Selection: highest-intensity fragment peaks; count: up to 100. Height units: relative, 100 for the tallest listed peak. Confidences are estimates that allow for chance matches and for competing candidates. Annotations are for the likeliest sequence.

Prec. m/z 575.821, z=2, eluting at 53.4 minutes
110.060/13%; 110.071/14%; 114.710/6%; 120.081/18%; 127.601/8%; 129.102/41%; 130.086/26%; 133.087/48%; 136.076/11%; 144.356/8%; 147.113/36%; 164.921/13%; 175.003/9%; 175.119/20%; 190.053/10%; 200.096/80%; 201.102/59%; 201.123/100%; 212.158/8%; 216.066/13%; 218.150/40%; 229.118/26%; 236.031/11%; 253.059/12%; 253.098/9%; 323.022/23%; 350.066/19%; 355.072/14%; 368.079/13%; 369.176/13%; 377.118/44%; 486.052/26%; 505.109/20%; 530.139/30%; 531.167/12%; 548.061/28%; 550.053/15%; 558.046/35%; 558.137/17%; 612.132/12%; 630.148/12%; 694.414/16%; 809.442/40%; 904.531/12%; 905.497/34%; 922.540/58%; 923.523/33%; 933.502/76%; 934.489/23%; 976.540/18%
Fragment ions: y1 +K = 147.113; y2 +A = 218.150; y3 +E(na) = 369.176; y6 +LLV = 694.414; y7 +D = 809.442; y8 +L = 922.540; b2 +DL = 229.118; b8 = 933.502; y1-H2O = 129.102; y1-NH3 = 130.086; y8-NH3 = 905.497; a2 = 201.123
Sequences that fit:
1) DLLDLLVEAK, carrying a sodium ion in place of a proton (+21.982 Da) at an undetermined site (high, 90%)
Precursor neutral mass: 1149.627 Da

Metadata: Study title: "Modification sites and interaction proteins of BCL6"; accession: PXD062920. Organism of origin: Homo sapiens. BCL6 immunoprecipitation, gel band excision, in-gel trypsin digestion; LC-MS/MS on Orbitrap Fusion Lumos. Sample details: material: BCL6 immunocomplex gel band; extract: BCL6 immunoprecipitation, in-gel trypsin digest; treatment: bait: BCL6. Digestion of the proteins employed trypsin. MS instrument: Orbitrap Fusion Lumos | fragmentation: HCD.